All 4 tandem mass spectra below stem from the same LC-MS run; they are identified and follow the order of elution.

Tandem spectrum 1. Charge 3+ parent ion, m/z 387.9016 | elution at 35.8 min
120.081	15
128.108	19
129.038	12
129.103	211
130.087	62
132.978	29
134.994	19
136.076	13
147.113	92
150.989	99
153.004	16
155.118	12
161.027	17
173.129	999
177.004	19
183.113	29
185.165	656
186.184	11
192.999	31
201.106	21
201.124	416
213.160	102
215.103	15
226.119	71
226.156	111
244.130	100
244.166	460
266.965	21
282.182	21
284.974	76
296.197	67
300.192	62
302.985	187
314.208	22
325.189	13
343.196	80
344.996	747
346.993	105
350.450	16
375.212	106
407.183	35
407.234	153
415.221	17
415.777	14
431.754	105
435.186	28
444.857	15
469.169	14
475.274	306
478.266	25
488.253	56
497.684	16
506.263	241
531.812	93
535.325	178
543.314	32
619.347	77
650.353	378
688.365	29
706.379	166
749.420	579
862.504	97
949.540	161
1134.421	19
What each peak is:
| m/z | ion |
|---|---|
| 129.103 | y1-H2O |
| 130.087 | y1-NH3 |
| 136.076 | immonium Y |
| 147.113 | y1 |
| 173.129 | int. IS-CO |
| 183.113 | int. IS-H2O |
| 185.165 | a2 |
| 201.124 | int. IS |
| 213.160 | b2 |
| 215.103 | int. VD |
| 226.156 | y2-H2O |
| 244.130 | int. DK |
| 244.166 | y2 |
| 282.182 | b3-H2O |
| 296.197 | int. ISL-H2O |
| 300.192 | b3 |
| 314.208 | int. ISL |
| 343.196 | int. VDK |
| 375.212 | y6++ |
| 407.234 | y3 |
| 415.221 | int. SLVD |
| 431.754 | y7++ |
| 475.274 | y8++ |
| 506.263 | int. VDKY |
| 531.812 | y9++ |
| 535.325 | y4 |
| 650.353 | y5 |
| 749.420 | y6 |
| 862.504 | y7 |
| 949.540 | y8 |
First choice: VISLVDKYPK (0.99)
Molecular formula: C55H92N12O15
Precursor mass error: +2.1 ppm

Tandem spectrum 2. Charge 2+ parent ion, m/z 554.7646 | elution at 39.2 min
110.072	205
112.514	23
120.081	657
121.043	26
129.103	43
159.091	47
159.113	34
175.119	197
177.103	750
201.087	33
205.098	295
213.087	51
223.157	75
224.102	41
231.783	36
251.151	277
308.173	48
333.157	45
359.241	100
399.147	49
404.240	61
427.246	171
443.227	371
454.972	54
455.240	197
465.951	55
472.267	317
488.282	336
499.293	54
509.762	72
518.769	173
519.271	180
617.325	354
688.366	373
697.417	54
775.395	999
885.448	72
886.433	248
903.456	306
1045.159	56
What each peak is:
| m/z | ion |
|---|---|
| 120.081 | immonium F |
| 175.119 | y1 |
| 177.103 | a2 |
| 201.087 | int. AE |
| 205.098 | b2 |
| 333.157 | b3 |
| 359.241 | y3 |
| 443.227 | y8-H2O++ |
| 488.282 | y4 |
| 617.325 | y5 |
| 688.366 | y6 |
| 775.395 | y7 |
| 885.448 | y8-H2O |
| 886.433 | y8-NH3 |
| 903.456 | y8 |
First choice: GFQSAEEALR picked at isotope +1 (0.90)
Molecular formula: C47H74N14O17

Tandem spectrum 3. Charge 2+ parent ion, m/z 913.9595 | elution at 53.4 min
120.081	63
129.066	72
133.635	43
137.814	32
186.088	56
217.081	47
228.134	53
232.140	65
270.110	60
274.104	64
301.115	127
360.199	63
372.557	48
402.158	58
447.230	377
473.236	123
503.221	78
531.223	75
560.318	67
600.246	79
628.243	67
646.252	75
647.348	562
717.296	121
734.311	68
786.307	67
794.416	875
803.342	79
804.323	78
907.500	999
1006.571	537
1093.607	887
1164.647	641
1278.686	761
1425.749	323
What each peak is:
| m/z | ion |
|---|---|
| 120.081 | immonium F |
| 129.066 | b2 |
| 186.088 | b3 |
| 217.081 | int. DT |
| 232.140 | y2 |
| 274.104 | int. GDT |
| 301.115 | b4 |
| 360.199 | y3 |
| 402.158 | b5 |
| 447.230 | y4 |
| 531.223 | b6-H2O |
| 560.318 | y5 |
| 646.252 | b7-NH3 |
| 647.348 | y6 |
| 717.296 | b8-NH3 |
| 734.311 | b8 |
| 794.416 | y7 |
| 803.342 | b9-H2O |
| 804.323 | b9-NH3 |
| 907.500 | y8 |
| 1006.571 | y9 |
| 1093.607 | y10 |
| 1164.647 | y11 |
| 1278.686 | y12 |
| 1425.749 | y13 |
First choice: GAGDTFNASVIFSLSQGR (0.99)
Molecular formula: C79H123N23O27
Precursor mass error: +4.7 ppm

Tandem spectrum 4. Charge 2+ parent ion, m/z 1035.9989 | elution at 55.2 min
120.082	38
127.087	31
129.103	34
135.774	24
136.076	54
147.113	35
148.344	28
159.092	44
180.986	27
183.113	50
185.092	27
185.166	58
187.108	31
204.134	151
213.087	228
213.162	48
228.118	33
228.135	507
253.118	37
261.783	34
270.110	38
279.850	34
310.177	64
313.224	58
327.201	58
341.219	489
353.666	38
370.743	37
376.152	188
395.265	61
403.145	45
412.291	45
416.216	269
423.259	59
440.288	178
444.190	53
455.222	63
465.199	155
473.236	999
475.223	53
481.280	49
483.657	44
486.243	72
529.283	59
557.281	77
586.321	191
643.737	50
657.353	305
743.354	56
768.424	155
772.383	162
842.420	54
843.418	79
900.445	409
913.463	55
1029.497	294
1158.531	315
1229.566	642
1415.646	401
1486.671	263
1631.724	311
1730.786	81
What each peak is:
| m/z | ion |
|---|---|
| 129.103 | y1-H2O |
| 147.113 | y1 |
| 159.092 | immonium W |
| 185.092 | int. PD-CO |
| 185.166 | int. VL-CO |
| 187.108 | y2-NH3 |
| 204.134 | y2 |
| 213.087 | int. PD |
| 213.162 | int. VL |
| 270.110 | int. GPD |
| 416.216 | y4 |
| 455.222 | y5-H2O |
| 473.236 | y5 |
| 586.321 | y6 |
| 657.353 | y7 |
| 772.383 | y8 |
| 842.420 | b7 |
| 843.418 | y9 |
| 900.445 | y10 |
| 913.463 | b8 |
| 1029.497 | y11 |
| 1158.531 | y12 |
| 1229.566 | y13 |
| 1415.646 | y14 |
| 1486.671 | y15 |
First choice: [Acetyl]-AVLVC[Carbamidomethyl]AWAEEGADALGPDGK (0.99)
Molecular formula: C90H139N23O31S
Precursor mass error: +5.0 ppm

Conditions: This sample is of Homo sapiens origin. Spectra were acquired by HCD fragmentation.